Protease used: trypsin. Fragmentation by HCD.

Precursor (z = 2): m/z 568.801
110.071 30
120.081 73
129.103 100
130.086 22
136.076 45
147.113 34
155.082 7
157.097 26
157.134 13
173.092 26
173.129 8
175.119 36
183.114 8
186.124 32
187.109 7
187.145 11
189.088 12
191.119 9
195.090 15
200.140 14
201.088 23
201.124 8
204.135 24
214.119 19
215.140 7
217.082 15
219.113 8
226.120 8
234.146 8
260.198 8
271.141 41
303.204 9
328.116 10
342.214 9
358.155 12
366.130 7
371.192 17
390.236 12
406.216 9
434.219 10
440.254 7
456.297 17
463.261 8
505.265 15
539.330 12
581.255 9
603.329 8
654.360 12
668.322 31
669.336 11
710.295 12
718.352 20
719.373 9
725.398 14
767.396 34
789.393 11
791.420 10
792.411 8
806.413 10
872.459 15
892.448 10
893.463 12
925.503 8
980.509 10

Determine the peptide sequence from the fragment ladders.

Precursor m/z = 568.801, charge = 2+, neutral mass = 1135.587 Da.

Take water plus a proton (19.018) as the start and read the y series from the C-terminus:
y1 147.113: +128.095 = K
y2 204.135: +57.022 = G
y3 303.204: +99.069 = V
y4 390.236: +87.032 = S
y5 505.265: +115.029 = D
y6 668.322: +163.057 = Y
y7 767.396: +99.074 = V
y9 980.509: +213.113 = possibly G + R, or N + V
MH+ minus the last y ion: 156.09 = possibly R, or G + V

From a start of one proton (1.007), the b ions read from the N-terminal end:
b? 157.097: +156.090 = possibly R, or G + V
b? 271.141: +114.044 = N

b 271.141 plus y 767.396 differs from the neutral mass plus two protons by 99.07 = V

The steps fix <156.090>NVVYDSVGK, where a mass stands for residues that they leave open.

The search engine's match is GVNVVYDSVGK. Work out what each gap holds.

- GV: calculated 156.090, observed 156.090
The whole peptide comes to 1135.587 Da, against 1135.587 measured.

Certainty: very high
Peak identities:
147.11: y1 +K
204.14: y2 +G
303.20: y3 +V
390.24: y4 +S
505.27: y5 +D
668.32: y6 +Y
767.40: y7 +V
980.51: y9 +NV
157.10: b2 +GV
271.14: b3 +N
130.09: y1-NH3
186.12: y2-H2O
187.11: y2-NH3
129.10: a2
366.13: int YDS
136.08: imm. Y